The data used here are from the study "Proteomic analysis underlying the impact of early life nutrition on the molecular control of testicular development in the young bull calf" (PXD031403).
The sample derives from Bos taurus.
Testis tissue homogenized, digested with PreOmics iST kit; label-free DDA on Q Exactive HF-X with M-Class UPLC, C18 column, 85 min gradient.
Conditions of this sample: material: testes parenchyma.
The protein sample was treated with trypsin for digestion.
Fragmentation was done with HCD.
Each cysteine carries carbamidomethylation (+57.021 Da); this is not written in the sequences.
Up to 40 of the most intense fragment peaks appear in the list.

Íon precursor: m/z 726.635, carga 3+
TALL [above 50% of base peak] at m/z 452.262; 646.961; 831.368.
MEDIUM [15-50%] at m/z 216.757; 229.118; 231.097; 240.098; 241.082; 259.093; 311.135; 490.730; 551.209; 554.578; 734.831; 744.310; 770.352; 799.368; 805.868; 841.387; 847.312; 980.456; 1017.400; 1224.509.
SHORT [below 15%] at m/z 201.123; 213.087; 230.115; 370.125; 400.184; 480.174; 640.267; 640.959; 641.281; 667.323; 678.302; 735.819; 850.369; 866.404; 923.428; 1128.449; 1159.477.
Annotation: 831.368 -> y14^2+, 259.093 -> b2, 799.368 -> y14-CH4SO^2+, 241.082 -> b2-H2O, 370.125 -> b3-H2O, 231.097 -> a2
Peptide matches:
1) EEEEPM(ox)DTSSVNHTEHYK [possible, 60%]